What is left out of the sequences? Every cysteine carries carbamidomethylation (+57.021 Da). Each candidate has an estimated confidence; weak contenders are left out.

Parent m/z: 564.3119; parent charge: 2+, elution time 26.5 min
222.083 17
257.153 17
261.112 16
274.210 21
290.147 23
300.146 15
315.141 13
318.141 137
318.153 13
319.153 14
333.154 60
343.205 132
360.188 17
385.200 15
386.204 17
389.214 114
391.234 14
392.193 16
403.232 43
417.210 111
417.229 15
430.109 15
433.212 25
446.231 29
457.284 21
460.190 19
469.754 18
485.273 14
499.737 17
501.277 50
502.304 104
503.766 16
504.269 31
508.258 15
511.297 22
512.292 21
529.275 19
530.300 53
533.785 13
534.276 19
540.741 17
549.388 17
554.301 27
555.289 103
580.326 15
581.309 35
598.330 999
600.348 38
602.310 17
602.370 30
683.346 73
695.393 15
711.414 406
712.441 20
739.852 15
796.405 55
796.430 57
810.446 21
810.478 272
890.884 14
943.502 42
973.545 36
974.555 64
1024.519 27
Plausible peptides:
1. GPYVIPTQPR | 0.99
Modified residues: none
Theoretical neutral mass: 1126.6135 Da
Matched intensity: 63%
Bond coverage: 5 of 9
From protein: Ferrichrome-iron receptor (CCNA_01856, A0A0H3C999)
Protein's organism: Caulobacter vibrioides
Measured neutral mass: 1126.609 Da
Residues whose order the peaks leave open: G1-P2, T7-R10
Explained peaks:
501.277  y(4)+
598.330  y(5)+
711.414  y(6)+
810.478  y(7)+
973.545  y(8)+
318.141  b(3)+
417.210  b(4)+
530.300  b(5)+
580.326  y(5)-H2O+
581.309  y(5)-NH3+
512.292  b(5)-H2O+
290.147  a(3)+
389.214  a(4)+
502.304  a(5)+
360.188  int(PYV)

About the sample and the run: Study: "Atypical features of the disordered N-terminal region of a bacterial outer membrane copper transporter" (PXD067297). Species sampled: Caulobacter vibrioides NA1000. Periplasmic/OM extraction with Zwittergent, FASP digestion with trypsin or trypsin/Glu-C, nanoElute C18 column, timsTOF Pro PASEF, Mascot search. Digested with trypsin. Note that the instrument was timsTOF Pro.